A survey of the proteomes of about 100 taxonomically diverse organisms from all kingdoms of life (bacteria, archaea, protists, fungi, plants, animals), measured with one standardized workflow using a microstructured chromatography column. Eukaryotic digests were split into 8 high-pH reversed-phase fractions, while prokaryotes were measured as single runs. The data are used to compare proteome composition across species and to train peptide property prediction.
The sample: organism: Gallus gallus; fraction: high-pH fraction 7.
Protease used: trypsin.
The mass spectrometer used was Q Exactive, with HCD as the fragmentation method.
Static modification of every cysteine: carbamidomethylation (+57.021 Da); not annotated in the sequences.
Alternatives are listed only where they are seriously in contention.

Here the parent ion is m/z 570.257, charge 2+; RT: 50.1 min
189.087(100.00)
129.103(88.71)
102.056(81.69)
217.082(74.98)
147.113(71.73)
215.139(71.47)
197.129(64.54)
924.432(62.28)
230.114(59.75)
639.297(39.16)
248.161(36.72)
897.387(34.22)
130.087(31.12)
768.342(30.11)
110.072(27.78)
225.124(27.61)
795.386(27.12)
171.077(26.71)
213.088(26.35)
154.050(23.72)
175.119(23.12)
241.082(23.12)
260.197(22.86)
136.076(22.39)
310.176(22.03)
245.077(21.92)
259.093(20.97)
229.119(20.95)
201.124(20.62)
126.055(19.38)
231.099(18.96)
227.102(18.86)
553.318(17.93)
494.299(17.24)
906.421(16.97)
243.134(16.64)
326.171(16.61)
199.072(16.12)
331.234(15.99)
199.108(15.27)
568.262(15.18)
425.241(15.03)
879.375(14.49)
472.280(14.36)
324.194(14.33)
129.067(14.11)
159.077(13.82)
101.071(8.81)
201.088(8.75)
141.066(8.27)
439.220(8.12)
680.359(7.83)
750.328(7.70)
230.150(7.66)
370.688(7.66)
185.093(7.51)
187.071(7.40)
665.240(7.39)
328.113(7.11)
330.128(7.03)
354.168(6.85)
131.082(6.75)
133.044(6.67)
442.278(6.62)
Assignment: ELEEAEEYK
Assignment confidence: 0.99
Formula: C49H74N10O21; Intensity explained: 37%; Precursor neutral mass: 1138.499 Da; Stretches of unproven order: E1-L2
Explained peaks:
ion	m/z
y1-18	129.10
a1	102.06
y1	147.11
a2	215.14
y5	639.30
y7	897.39
y1-17	130.09
y6	768.34
b2-18	225.12
Imm-Y	136.08
y2	310.18
b2	243.13
y4	568.26
y7-18	879.38
y3	439.22
y6-18	750.33
internal-EEA	330.13
b3-18	354.17